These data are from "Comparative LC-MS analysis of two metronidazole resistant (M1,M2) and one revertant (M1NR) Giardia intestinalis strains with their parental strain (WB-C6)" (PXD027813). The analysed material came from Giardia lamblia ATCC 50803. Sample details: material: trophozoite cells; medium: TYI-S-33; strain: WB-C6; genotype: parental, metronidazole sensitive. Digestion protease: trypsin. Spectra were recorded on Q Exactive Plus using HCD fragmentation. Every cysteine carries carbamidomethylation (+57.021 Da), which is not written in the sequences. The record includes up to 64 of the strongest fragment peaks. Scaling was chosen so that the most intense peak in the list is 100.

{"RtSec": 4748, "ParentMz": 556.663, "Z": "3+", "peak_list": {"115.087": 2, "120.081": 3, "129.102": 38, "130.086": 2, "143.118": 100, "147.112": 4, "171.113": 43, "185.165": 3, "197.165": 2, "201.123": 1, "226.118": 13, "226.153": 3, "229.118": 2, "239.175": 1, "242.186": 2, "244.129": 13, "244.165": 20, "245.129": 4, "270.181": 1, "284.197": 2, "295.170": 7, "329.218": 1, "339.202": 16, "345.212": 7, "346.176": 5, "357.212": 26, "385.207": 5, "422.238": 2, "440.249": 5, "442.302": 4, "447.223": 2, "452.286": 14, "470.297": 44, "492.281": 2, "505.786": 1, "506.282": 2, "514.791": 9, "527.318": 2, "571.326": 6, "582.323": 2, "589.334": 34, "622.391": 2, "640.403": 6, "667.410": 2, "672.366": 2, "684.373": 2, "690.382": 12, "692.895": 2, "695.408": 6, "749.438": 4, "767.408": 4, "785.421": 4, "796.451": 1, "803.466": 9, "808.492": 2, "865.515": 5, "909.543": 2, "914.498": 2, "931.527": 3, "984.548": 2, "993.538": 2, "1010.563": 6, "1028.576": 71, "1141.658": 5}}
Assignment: AVLDKIPQLTPFTPK
Estimated probability: 0.99
PTMs: none; Chemical formula: C79H130N18O21; Calculated mass: 1666.9658 Da; Bonds covered: 12 of 14; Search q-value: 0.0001; Order taken from the database: A1-V2, D4-K5
Annotated peaks: 120.081 is imm F, 129.102 is y1-H2O, 130.086 is y1-NH3, 143.118 is a2, 147.112 is y1, 171.113 is b2, 201.123 is internal LD-CO, 226.118 is internal PQ, 226.153 is y2-H2O, 229.118 is internal LD, 242.186 is internal KI, 244.129 is internal DK, 244.165 is y2, 245.129 is internal PF, 284.197 is b3, 295.170 is y5^2, 339.202 is internal IPQ, 345.212 is y3, 346.176 is internal TPF, 357.212 is internal LDK, 440.249 is internal PQLT, 447.223 is internal TPFT, 452.286 is internal IPQL, 470.297 is internal LDKI, 492.281 is y4, 505.786 is y9-H2O^2, 506.282 is y9-NH3^2, 514.791 is y9^2, 527.318 is b5, 589.334 is y5, 622.391 is b6-H2O, 640.403 is b6, 672.366 is y6-H2O, 684.373 is internal PQLTPF, 690.382 is y6, 692.895 is y12^2, 749.438 is y13^2, 803.466 is y7, 865.515 is b8, 914.498 is y8-NH3, 931.527 is y8, 1010.563 is y9-H2O, 1028.576 is y9, 1141.658 is y10